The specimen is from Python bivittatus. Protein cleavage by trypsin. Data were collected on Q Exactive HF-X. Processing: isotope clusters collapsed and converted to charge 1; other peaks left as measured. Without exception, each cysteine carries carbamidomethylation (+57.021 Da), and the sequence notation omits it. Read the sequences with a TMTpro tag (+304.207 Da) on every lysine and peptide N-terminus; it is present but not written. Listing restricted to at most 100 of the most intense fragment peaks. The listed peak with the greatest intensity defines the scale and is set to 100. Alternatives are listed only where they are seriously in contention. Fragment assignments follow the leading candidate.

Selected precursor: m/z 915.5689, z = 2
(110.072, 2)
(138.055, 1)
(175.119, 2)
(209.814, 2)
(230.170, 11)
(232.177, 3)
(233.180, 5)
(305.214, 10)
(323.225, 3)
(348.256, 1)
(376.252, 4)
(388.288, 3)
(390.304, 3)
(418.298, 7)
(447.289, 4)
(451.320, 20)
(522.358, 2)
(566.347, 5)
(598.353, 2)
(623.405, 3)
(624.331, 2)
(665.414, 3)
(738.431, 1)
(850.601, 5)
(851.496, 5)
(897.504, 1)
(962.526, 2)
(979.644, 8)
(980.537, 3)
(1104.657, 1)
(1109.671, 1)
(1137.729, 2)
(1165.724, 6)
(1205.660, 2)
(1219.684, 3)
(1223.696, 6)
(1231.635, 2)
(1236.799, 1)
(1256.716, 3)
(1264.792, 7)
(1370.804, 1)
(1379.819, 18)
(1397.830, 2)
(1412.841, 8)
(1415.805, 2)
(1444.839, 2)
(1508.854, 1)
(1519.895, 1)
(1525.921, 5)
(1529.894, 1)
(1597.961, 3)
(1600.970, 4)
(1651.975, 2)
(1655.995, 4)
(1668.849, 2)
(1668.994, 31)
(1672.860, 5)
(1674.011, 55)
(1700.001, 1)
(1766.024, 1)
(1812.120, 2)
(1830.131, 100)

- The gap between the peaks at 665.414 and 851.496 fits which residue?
  With a residue mass of 186.079, tryptophan (W) matches the gap of 186.082.

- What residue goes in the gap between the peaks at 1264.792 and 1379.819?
  Measured gap 115.027 versus residue mass 115.027: a match to aspartate (D).

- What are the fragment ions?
  parent at 1830.131 | y1 at 451.320 | b6 at 1379.819 | intact tag at 305.214 | b3 at 979.644 | y6 at 1412.841 | b1 at 418.298 | b5 at 1264.792 | b4 at 1165.724 | y4 at 851.496 | b2 at 850.601 | y2 at 566.347 | y3 at 665.414 | a1 at 390.304 | y5 at 980.537 | a4 at 1137.729 | y5-H2O at 962.526 | a5 at 1236.799

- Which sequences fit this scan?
  IKEWVDK
Est. probability: 0.99

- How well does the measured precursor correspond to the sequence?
  Compared with the calculated m/z (915.5689), the error amounts to 0.0 ppm.

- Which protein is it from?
  Obg-like ATPase 1 (OLA1, A0A9F2QYY7), residues 252 to 258.